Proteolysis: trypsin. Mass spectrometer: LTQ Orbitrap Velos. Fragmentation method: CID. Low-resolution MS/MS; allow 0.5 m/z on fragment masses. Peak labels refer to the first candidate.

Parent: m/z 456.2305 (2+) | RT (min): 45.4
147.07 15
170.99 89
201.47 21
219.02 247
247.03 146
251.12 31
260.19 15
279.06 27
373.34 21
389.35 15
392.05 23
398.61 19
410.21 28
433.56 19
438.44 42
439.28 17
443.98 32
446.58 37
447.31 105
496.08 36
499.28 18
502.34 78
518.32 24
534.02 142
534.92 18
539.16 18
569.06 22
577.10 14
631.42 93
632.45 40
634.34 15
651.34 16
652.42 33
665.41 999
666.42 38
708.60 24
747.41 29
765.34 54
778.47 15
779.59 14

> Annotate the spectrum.
260.19 -> y2, 373.34 -> y3, 502.34 -> y4, 665.41 -> y5, 247.03 -> b2, 410.21 -> b3, 539.16 -> b4, 652.42 -> b5, 765.34 -> b6, 392.05 -> b3-H2O, 747.41 -> b6-H2O, 219.02 -> a2, 447.31 -> precursor-H2O^2+, 666.42 -> y5 M+1

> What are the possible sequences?
DMYEIIK - near certain

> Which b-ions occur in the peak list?
b2, b3, b4, b5 and b6.

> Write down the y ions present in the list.
y2, y3, y4 and y5.

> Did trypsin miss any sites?
None present.